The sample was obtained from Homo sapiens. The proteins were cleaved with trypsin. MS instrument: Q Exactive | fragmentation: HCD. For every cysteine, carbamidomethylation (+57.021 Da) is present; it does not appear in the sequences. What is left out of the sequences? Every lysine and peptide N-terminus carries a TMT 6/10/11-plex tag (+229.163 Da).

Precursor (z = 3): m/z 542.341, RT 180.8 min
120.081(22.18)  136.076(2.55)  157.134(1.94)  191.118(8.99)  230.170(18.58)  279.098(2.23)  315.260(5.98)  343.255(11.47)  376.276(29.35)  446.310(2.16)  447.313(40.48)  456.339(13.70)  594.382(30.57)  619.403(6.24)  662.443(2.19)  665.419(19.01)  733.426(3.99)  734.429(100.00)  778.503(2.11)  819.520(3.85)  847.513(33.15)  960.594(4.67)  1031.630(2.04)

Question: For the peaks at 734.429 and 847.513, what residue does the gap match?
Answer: Observed difference: 113.084. Matching residue: leucine or isoleucine (L/I). Residue mass: 113.084.

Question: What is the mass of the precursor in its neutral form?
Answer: Neutral mass = 3 × (m/z − 1.00728) = 1624.001 Da.

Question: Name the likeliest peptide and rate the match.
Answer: ILYDILAFAK
Assignment confidence: 0.99
Alternatives: none

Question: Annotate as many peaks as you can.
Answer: b4 = 734.43 | y2 = 447.31 | b5 = 847.51 | y3 = 594.38 | y1 = 376.28 | immonium F = 120.08 | y4 = 665.42 | tag ion = 230.17 | b2 = 456.34 | b1 = 343.26 | b3 = 619.40 | a1 = 315.26 | b6 = 960.59 | a5 = 819.52 | immonium Y = 136.08 | int YD = 279.10 | y5 = 778.50 | b7 = 1031.63

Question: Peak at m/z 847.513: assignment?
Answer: The signal at m/z 847.513 is annotated b5: the first 5 residues (ILYDI), charge 1+.

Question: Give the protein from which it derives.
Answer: DnaJ homolog subfamily C member 10 (DNAJC10, Q8IXB1), residues 439 to 448.

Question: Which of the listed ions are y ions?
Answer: y1, y2, y3, y4 and y5.

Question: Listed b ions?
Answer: b1, b2, b3, b4, b5, b6 and b7.